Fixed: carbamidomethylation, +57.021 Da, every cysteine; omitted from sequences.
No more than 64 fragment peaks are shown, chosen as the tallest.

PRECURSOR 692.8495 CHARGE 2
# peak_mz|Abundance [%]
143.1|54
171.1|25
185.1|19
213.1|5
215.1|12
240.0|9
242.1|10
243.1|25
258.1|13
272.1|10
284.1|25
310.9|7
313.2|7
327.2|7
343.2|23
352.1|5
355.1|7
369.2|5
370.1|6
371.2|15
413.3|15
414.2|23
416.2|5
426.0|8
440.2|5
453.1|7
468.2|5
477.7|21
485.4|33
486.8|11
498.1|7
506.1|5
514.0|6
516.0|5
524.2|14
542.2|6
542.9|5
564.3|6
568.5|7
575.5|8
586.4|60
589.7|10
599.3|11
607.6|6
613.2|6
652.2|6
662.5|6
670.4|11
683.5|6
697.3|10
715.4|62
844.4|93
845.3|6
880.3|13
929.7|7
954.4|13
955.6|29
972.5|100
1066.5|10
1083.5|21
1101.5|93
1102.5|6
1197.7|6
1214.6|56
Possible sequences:
  AVLEQEETAAASR(+10.01) | 99%
Formula: C50[13C]6H95N13[15N]4O23
Cleavages seen: 11 of 12
Protein: Band 4.1-like protein 3 (EPB41L3, Q9Y2J2)
Location: 912-924
Stretches of unproven order: A1-V2
Fragment assignments:
185.1: y1 +R(+10.01)
272.1: y2 +S
343.2: y3 +A
414.2: y4 +A
485.4: y5 +A
586.4: y6 +T
715.4: y7 +E
844.4: y8 +E
972.5: y9 +Q
486.8: y9++
1101.5: y10 +E
1214.6: y11 +L
171.1: b2 +AV
284.1: b3 +L
413.3: b4 +E
670.4: b6 +QE
468.2: y5-NH3
697.3: y7-H2O
477.7: y9-H2O++
1083.5: y10-H2O
1197.7: y11-NH3
524.2: b5-NH3
652.2: b6-H2O
143.1: a2
954.4: b9-NH3 or y9-H2O
845.3: y8 isotope
1102.5: y10 isotope

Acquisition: Source organism: Homo sapiens. The peptides come from proteins digested with trypsin. MS instrument: Orbitrap Ascend | fragmentation: HCD. Expect fragment mass errors of up to 0.5 m/z.